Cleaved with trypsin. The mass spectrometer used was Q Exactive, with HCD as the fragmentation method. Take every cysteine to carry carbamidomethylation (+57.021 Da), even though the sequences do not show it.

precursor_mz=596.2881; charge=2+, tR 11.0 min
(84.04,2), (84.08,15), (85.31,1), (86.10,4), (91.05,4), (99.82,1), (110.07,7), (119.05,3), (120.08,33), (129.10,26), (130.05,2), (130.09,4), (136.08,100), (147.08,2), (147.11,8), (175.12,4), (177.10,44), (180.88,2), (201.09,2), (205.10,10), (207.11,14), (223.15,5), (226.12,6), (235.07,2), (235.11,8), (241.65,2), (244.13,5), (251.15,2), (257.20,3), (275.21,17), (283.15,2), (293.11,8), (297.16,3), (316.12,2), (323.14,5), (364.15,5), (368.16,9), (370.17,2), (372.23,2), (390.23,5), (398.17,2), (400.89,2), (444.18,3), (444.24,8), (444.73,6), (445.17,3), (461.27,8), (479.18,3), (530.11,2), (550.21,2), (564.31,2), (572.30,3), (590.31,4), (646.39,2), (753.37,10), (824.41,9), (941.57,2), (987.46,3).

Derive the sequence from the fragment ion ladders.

The precursor's neutral mass is 1190.562 Da, given m/z 596.2881 and charge 2+.

y series, read from the C-terminus, beginning at water plus a proton (19.018):
y1 147.11: +128.09 = K
y2 275.21: +128.10 = K
y3 390.23: +115.02 = D
y4 461.27: +71.04 = A
y5 590.31: +129.04 = E
y6 753.37: +163.06 = Y
y7 824.41: +71.04 = A
Taking the last y ion from MH+ leaves 367.16 = an unread stretch

b series | from N-terminus | start H+ (1.007):
b2 205.10: +204.09 = a gap consistent with F + G
b3 368.16: +163.06 = Y

Reading, N- to C-terminus: <204.09>YAYEADKK (unresolved stretches are given as masses).

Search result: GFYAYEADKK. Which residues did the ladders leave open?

Gap 204.09 -> GF (204.090)
The peptide's calculated mass is 1190.561 Da.

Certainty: very high
Assignments:
147.11	y1
275.21	y2
390.23	y3
461.27	y4
590.31	y5
753.37	y6
824.41	y7
205.10	b2
368.16	b3
129.10	y1-H2O
130.09	y1-NH3
257.20	y2-H2O
372.23	y3-H2O
444.24	y4-NH3
572.30	y5-H2O
177.10	a2
201.09	internal EA
207.11	internal YA-CO
235.11	internal YA
244.13	internal DK
293.11	internal YE
316.12	internal EAD
364.15	internal AYE
479.18	internal YEAD
84.04	imm(E-H2O)
84.08	imm(K-NH3)
120.08	imm(F)
136.08	imm(Y)